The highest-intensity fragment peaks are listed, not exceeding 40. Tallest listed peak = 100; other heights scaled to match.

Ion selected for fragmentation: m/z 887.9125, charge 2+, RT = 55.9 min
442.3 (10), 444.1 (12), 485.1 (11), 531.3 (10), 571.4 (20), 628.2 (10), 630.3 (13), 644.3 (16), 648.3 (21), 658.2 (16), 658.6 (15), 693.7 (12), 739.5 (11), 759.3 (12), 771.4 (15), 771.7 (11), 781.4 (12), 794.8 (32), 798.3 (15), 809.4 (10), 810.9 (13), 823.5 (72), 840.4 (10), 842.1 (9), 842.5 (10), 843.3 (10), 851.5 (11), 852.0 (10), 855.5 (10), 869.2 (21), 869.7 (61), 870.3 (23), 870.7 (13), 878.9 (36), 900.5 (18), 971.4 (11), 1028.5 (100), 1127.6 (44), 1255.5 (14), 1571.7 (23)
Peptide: VSSDMQVGAELSHETGK 99%
Modifications: none | Calculated mass: 1773.8203 Da | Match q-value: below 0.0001 | Protein match: Uncharacterized protein (AB1Y20_001295, A0AB34K7E0) | Residues: 280-296 | Protein's organism: Prymnesium parvum | Order taken from the database: V1-S2, S3-M5, H13-T15, G16-K17
Ions assigned: 571.4 = y5; 658.2 = y6; 771.4 = y7; 900.5 = y8; 971.4 = y9; 1028.5 = y10; 1127.6 = y11; 1255.5 = y12; 794.8 = y15^2; 648.3 = b6; 1571.7 = b15; 630.3 = b6-H2O; 878.9 = p-H2O^2

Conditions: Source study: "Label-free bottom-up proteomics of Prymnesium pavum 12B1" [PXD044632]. This one is from Prymnesium parvum. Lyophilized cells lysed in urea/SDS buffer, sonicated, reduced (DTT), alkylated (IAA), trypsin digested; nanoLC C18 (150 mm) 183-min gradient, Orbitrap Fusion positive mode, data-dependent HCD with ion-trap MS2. The enzyme used for digestion was trypsin. Setup: Orbitrap Fusion, CID. Fragment m/z values are accurate only to about 0.5.